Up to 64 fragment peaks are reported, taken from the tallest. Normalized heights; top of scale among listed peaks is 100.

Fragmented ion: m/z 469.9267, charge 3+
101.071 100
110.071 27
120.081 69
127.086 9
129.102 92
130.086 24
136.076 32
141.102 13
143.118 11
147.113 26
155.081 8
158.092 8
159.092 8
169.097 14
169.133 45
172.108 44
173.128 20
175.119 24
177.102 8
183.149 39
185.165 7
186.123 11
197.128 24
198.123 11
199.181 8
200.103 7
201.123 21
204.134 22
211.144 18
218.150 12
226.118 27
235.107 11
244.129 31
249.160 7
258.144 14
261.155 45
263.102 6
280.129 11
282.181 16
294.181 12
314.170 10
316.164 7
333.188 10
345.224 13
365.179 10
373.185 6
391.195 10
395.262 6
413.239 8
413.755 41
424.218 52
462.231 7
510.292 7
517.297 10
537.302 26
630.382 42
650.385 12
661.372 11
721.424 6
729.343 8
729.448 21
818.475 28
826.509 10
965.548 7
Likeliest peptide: AANK[Carboxymethyl]FPAIIYGGK
Conf.: 65%
Close rivals: none found
What each peak is: F immonium (120.08), y1-H2O (129.10), y1-NH3 (130.09), Y immonium (136.08), y1 (147.11), y2-H2O (186.12), y2 (204.13), y3-NH3 (244.13), y3 (261.16), int PAI (282.18), int FPA (316.16), int IYGG (391.20), int PAII (395.26), y4 (424.22), y5 (537.30), y6 (650.39), y7 (721.42), y8 (818.48), y9 (965.55)

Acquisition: The biological material was derived from Escherichia coli. Enzyme: trypsin. The peptide ions were fragmented by HCD; the mass spectrometer was Q Exactive.